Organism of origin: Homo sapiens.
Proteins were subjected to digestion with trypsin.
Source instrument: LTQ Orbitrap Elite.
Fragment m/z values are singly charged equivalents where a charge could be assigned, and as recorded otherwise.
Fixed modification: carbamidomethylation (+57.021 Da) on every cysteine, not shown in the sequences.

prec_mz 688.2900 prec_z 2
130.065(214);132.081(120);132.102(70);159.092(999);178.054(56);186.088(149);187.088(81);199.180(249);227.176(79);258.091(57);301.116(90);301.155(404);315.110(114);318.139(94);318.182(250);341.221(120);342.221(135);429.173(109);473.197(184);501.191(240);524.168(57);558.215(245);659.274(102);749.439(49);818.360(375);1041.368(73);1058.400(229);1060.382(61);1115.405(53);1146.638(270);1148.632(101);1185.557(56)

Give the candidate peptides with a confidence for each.
ANDQEPCGWWL (near certain)

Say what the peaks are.
mz,ion
132.102,y1
159.092,imm W
186.088,b2
258.091,internal PC
301.116,b3
315.110,internal PCG
318.182,y2
429.173,b4
501.191,internal PCGW
558.215,b5
818.360,y6
1041.368,b9-NH3
1058.400,b9

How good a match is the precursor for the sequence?
The deviation from the calculated m/z of 688.2904 is -0.6 ppm.

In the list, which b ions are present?
b2, b3, b4, b5 and b9.

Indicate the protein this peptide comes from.
RNA-binding protein FXR1 (FXR1, P51114), residues 71 to 81.